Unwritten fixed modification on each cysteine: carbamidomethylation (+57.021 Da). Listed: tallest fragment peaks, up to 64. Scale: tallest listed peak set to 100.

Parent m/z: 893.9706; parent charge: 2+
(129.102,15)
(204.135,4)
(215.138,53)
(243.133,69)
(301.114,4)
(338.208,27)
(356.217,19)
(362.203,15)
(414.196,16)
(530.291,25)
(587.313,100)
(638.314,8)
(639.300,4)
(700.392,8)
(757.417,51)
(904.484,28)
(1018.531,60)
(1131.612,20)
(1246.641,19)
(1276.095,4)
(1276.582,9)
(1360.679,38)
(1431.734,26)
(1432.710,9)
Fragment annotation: 204.135 = y2 +GK, 362.203 = y4 +GT, 530.291 = y6 +PA, 587.313 = y7 +G, 700.392 = y8 +I, 757.417 = y9 +G, 904.484 = y10 +F, 1018.531 = y11 +N, 1131.612 = y12 +I, 1246.641 = y13 +D, 1360.679 = y14 +N, 1431.734 = y15 +A, 243.133 = b2 +EI, 356.217 = b3 +L, 129.102 = y1-H2O, 338.208 = b3-H2O, 638.314 = b6-H2O, 639.300 = b6-NH3, 215.138 = a2, 301.114 = internal AND, 414.196 = internal LAND
Matches:
1) EILANDINFGIGPAGTGK 99%
Elemental formula: C79H127N21O26; Error: +0.3 ppm; Matched intensity: 96%; Bonds covered: 13 of 17; Organism: Pseudomonas putida; Neutral mass: 1785.927 Da; Residues the ladder does not order: E1-I2, P13-A14, G15-T16, G17-K18

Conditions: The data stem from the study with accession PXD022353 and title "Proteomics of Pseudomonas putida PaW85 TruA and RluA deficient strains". Species: Pseudomonas putida KT2440. Sample conditions: strain: PaW85 (KT2440 isogenic); material: whole cells; genotype: rluA deletion; medium: M9 glucose + casamino acids; time: mid-log phase. Proteolysis was carried out with trypsin. Instrument for these spectra: LTQ Orbitrap XL.